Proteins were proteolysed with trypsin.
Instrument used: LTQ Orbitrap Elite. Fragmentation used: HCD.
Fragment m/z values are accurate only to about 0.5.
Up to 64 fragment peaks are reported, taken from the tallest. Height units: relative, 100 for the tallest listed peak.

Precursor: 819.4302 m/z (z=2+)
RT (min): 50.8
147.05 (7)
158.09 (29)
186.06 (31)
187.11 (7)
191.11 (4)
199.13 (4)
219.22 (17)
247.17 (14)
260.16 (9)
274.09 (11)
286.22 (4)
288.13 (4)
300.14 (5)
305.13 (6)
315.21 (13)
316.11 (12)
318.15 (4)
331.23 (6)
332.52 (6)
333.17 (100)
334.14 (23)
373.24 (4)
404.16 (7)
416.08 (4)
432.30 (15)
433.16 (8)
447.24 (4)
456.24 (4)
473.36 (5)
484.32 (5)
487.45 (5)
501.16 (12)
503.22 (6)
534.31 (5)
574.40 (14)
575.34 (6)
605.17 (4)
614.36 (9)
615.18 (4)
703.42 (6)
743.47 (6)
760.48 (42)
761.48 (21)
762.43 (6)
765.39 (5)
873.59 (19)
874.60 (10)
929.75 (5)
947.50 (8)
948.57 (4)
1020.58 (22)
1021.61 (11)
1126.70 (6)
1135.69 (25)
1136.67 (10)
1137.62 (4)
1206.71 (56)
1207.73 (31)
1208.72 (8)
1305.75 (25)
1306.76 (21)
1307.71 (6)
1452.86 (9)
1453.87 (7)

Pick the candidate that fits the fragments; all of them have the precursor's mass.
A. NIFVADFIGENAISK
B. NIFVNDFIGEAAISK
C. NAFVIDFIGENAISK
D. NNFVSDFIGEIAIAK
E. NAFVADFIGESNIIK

NAFVADFIGESNIIK, listed as E. Tally of matched b and y ions: 3 for A, 4 for B, 9 for C, 4 for D and 19 for E.

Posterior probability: 99%
Fragment matches:
m/z 147.05: y1
m/z 158.09: a2
m/z 186.06: b2
m/z 260.16: y2
m/z 305.13: a3
m/z 315.21: b3-H2O
m/z 333.17: b3
m/z 373.24: y3
m/z 432.30: b4
m/z 487.45: y4
m/z 503.22: b5
m/z 574.40: y5
m/z 575.34: y5 M+1
m/z 703.42: y6
m/z 743.47: y7-NH3
m/z 760.48: y7
m/z 761.48: y7 M+1
m/z 765.39: b7
m/z 873.59: y8
m/z 874.60: y8 M+1
m/z 1020.58: y9
m/z 1021.61: y9 M+1
m/z 1135.69: y10
m/z 1136.67: y10 M+1
m/z 1206.71: y11
m/z 1207.73: y11 M+1
m/z 1305.75: y12
m/z 1306.76: y12 M+1
m/z 1452.86: y13
m/z 1453.87: y13 M+1